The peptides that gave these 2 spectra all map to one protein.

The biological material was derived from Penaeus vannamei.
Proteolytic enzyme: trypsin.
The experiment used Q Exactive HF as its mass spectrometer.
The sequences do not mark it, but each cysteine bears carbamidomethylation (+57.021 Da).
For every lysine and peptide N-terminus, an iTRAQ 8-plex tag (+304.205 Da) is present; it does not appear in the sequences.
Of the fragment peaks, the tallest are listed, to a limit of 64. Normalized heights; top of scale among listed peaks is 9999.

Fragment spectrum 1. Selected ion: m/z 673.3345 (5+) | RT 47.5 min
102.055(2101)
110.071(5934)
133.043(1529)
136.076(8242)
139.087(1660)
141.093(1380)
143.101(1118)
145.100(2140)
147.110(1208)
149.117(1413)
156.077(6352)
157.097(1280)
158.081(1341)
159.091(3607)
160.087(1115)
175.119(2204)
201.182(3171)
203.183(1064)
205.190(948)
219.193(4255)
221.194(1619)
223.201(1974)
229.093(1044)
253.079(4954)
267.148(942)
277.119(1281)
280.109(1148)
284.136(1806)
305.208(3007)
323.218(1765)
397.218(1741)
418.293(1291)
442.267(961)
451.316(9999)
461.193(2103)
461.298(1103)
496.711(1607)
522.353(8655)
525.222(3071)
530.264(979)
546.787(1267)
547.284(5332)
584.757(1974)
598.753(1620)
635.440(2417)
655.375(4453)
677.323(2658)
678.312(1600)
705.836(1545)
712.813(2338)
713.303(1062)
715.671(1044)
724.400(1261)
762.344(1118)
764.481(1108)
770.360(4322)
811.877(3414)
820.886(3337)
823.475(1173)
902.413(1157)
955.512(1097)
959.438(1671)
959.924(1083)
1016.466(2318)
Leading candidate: NYRPVCGSDGETYNNICFFEIAK (very high)
Peak annotations:
y1+	451.316
y2+	522.353
imm(Y)	136.076
b11++	770.360
b12-H2O++	811.877
b12++	820.886
b9++	677.323
y3+	635.440
b15++	1016.466
imm(E)	102.055
b14++	959.438
b10++	705.836
imm(C(cam))	133.043
b13++	902.413
y4+	764.481

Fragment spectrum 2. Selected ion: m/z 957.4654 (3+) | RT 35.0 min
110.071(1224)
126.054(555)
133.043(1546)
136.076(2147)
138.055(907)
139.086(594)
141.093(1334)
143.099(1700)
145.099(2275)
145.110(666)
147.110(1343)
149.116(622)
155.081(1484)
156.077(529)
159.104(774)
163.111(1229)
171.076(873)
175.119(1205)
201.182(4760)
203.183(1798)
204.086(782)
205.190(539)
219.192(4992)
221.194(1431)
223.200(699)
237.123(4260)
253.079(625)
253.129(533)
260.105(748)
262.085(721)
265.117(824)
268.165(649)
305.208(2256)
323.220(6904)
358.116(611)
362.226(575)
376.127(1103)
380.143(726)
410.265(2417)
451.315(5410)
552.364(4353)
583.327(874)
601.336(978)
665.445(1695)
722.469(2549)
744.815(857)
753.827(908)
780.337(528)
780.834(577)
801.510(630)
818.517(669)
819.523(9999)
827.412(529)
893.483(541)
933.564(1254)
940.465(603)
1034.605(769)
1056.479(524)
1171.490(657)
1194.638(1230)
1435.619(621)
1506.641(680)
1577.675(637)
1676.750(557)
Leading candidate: TYDNDCSFQAAVCTNPGLTK (very high)
Peak annotations:
y5+	819.523
y1+	451.315
y2+	552.364
y4+	722.469
y5++	410.265
imm(Y)	136.076
y3+	665.445
imm(C(cam))	133.043
y6+	933.564
y8+	1194.638
int CTN	376.127
y7+	1034.605
b10+	1506.641
int PGL	268.165
b11+	1577.675
y5-H2O+	801.510
b9+	1435.619
int CTN-H2O	358.116
b12+	1676.750

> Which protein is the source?
Kazal-type proteinase inhibitor (Q673H2).

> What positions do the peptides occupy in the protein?
TYDNDCSFQAAVCTNPGLTK (143-162), NYRPVCGSDGETYNNICFFEIAK (179-201).

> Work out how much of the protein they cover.
Coverage by residue: 43 of 226 (19%).